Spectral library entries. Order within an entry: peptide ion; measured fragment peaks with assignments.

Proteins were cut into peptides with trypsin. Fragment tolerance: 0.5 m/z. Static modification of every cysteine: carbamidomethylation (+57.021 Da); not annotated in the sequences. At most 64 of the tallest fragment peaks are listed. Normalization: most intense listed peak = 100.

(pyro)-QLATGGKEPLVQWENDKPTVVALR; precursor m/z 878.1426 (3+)
359.31/6.0 (y3+)
397.41/4.2 (b4+)
436.35/5.2 (b5-H2O+)
442.34/5.7 (y8++)
458.43/4.1 (y4+)
511.31/4.0 (b6+)
557.20/9.7 (y10++)
621.63/5.4
639.35/5.3 (b7+)
658.59/4.8 (y6+)
673.33/5.3
681.56/4.3
714.60/10.8 (y12++)
737.57/4.2 (y7-H2O+)
740.60/5.6
746.46/9.5 (y20+++)
750.45/14.1 (b8-H2O+)
755.58/100.0 (y7+)
756.57/35.1 (y7+ isotope)
761.22/4.2 (b14++)
768.51/17.5 (b8+)
769.70/20.9 (y13-H2O++)
770.52/6.4
778.93/13.2
779.97/9.4
783.81/5.0
803.81/15.0 (y22+++)
818.90/5.5
828.34/19.3 (y14++)
843.28/5.6
847.77/4.6
851.57/6.9
883.57/23.9 (y8+)
884.72/11.2
924.55/4.3
933.34/76.6 (y16++)
934.12/11.6
978.68/9.0 (b10+)
979.80/5.7 (b10+ isotope)
982.65/5.8
988.94/21.8
989.80/6.7
997.85/20.3 (y17++)
998.66/16.1
999.69/7.0
1062.62/7.9
1077.72/19.3 (b11+)
1078.68/4.1 (b11+ isotope)
1090.50/10.2 (y19++)
1095.80/7.4 (y10-NH3+)
1112.77/23.1 (y10+)
1113.89/10.5 (y10+ isotope)
1118.94/19.3 (y20++)
1119.68/4.6
1169.47/4.5 (y21++)
1205.80/12.1 (b12+)
1206.73/5.9 (b12+ isotope)
1224.90/5.8
1241.92/11.7 (y11+)
1242.92/4.6 (y11+ isotope)
1427.97/7.9 (y12+)
1428.89/4.4 (y12+ isotope)
1520.97/5.3 (b14+)
1750.06/5.1
Match confidence: 0.99